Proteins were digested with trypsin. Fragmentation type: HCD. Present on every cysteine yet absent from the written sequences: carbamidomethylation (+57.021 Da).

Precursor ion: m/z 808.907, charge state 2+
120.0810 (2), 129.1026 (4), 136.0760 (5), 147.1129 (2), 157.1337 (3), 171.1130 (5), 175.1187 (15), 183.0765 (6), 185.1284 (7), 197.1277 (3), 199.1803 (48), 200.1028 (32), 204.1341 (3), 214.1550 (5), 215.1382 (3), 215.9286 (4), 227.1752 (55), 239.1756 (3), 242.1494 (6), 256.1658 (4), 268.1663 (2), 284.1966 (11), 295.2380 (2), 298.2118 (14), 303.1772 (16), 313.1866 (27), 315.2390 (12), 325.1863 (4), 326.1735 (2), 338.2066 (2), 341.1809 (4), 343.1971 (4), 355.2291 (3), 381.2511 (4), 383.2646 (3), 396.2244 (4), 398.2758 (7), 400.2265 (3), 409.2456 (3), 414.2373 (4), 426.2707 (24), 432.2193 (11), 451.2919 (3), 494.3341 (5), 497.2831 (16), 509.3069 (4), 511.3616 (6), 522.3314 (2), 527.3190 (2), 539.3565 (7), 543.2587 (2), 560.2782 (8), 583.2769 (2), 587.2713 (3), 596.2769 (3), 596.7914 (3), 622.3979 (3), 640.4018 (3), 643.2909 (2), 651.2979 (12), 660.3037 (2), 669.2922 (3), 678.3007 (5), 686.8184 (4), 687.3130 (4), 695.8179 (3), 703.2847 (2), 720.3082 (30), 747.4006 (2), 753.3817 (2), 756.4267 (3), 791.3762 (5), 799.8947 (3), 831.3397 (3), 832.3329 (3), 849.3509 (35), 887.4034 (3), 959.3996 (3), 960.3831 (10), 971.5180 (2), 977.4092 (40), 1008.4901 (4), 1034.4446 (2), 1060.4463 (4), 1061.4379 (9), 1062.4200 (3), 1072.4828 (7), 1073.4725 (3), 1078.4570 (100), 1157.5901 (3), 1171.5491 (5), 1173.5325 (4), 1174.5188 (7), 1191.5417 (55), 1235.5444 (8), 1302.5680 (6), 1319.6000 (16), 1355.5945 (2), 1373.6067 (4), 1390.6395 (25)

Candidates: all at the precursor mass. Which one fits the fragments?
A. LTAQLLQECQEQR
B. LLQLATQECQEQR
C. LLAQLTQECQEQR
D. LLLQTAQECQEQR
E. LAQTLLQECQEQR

It's C: LLAQLTQECQEQR. The number of matched b and y ions is 11 for A, 14 for B, 19 for C, 11 for D and 12 for E.

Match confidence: high
Ions assigned: 157.1337 int. LA-CO; 175.1187 y1; 185.1284 int. LA; 197.1277 int. LT-H2O; 199.1803 a2; 200.1028 int. AQ; 214.1550 int. QL-CO; 215.1382 int. LT; 227.1752 b2; 242.1494 int. QL; 298.2118 b3; 303.1772 y2; 313.1866 int. LAQ; 325.1863 int. QLT-H2O; 343.1971 int. QLT; 398.2758 a4; 409.2456 b4-NH3; 414.2373 int. AQLT; 426.2707 b4; 432.2193 y3; 511.3616 a5; 522.3314 b5-NH3; 539.3565 b5; 560.2782 y4; 587.2713 y9-H2O^2; 596.2769 y9^2; 622.3979 b6-H2O; 640.4018 b6; 651.2979 y10-H2O^2; 660.3037 y10^2; 686.8184 y11-H2O^2; 687.3130 y11-NH3^2; 695.8179 y11^2; 703.2847 y5-NH3; 720.3082 y5; 799.8947 p-H2O^2; 831.3397 y6-H2O; 849.3509 y6; 959.3996 y7-H2O; 960.3831 y7-NH3; 977.4092 y7; 1060.4463 y8-H2O; 1061.4379 y8-NH3; 1078.4570 y8; 1173.5325 y9-H2O; 1174.5188 y9-NH3; 1191.5417 y9; 1302.5680 y10-NH3; 1319.6000 y10; 1373.6067 y11-NH3; 1390.6395 y11